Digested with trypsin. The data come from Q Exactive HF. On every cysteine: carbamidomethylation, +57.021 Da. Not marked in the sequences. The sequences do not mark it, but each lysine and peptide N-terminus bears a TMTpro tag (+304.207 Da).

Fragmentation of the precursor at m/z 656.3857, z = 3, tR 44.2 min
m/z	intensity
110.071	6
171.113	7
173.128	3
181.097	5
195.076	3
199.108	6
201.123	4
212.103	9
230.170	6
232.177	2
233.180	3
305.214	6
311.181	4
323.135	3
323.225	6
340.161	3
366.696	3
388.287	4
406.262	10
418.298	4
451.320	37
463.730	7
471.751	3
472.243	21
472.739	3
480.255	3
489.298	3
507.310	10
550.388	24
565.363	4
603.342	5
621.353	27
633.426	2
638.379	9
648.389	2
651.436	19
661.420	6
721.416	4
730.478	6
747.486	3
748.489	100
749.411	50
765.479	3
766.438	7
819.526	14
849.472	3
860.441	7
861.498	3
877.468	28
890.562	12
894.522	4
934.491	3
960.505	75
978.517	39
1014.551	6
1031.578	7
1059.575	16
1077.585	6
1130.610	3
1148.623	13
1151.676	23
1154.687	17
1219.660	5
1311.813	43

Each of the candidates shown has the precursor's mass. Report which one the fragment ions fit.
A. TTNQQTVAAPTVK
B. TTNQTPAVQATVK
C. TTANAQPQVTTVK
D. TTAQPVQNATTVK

Result: A, TTNQQTVAAPTVK.

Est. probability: 99%
Peak labels: 451.32 (y(1)); 550.39 (y(2)); 651.44 (y(3)); 748.49 (y(4)); 819.53 (y(5)); 890.56 (y(6)); 406.26 (b(1)); 507.31 (b(2)); 621.35 (b(3)); 749.41 (b(4)); 877.47 (b(5)); 978.52 (b(6)); 1077.59 (b(7)); 1148.62 (b(8)); 1219.66 (b(9)); 633.43 (y(3)-H2O); 730.48 (y(4)-H2O); 489.30 (b(2)-H2O); 603.34 (b(3)-H2O); 860.44 (b(5)-NH3); 960.51 (b(6)-H2O); 1059.58 (b(7)-H2O); 1130.61 (b(8)-H2O); 721.42 (a(4)); 849.47 (a(5)); 171.11 (internal-VA); 173.13 (internal-TV-CO); 181.10 (internal-PT-H2O); 199.11 (internal-PT); 201.12 (internal-TV); 305.21 (intact tag)